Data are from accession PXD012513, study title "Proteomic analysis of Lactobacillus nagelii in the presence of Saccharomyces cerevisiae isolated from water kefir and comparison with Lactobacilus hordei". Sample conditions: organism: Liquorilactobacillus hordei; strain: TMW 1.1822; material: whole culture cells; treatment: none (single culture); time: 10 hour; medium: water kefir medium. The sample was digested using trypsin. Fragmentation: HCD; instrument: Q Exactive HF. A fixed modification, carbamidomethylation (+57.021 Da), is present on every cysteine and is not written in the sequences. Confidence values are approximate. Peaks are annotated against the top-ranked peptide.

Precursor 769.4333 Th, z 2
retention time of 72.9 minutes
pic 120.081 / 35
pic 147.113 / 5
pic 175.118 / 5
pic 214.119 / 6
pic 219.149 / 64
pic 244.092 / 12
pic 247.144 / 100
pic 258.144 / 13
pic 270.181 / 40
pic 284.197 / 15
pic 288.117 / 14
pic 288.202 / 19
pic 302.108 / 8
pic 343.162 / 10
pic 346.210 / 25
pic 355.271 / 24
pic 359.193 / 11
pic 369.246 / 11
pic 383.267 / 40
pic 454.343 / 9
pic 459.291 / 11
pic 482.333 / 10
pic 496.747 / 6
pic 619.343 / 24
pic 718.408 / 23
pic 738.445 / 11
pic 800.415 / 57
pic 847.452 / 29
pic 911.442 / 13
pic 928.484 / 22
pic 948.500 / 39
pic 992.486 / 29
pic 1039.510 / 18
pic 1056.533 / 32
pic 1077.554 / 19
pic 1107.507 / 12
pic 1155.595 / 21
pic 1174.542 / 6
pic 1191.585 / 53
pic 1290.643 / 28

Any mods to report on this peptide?
The answer is no.

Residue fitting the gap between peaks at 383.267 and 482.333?
gap=99.066; residue=valine (V); residue mass=99.068

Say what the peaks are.
147.11 [y1 +K], 346.21 [y3 +AQ], 459.29 [y4 +I], 800.42 [y7 +PED], 928.48 [y8 +Q], 1056.53 [y9 +Q], 1155.60 [y10 +V], 270.18 [b3 +VGL], 383.27 [b4 +L], 482.33 [b5 +V], 738.45 [b7 +QQ], 258.14 [y2-NH3], 911.44 [y8-NH3], 1039.51 [y9-NH3], 355.27 [a4], 284.20 [internal-GLL]

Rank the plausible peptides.
VGLLVQQPEDIAQK
Estimated confidence: high, 99%
Another precursor seems to contribute: VFVNETEVTTEIR [z=2] - 175.12 [y1], 247.14 [b2], 288.20 [y2], 619.34 [y5], 718.41 [y6], 847.45 [y7], 948.50 [y8], 1191.59 [y10]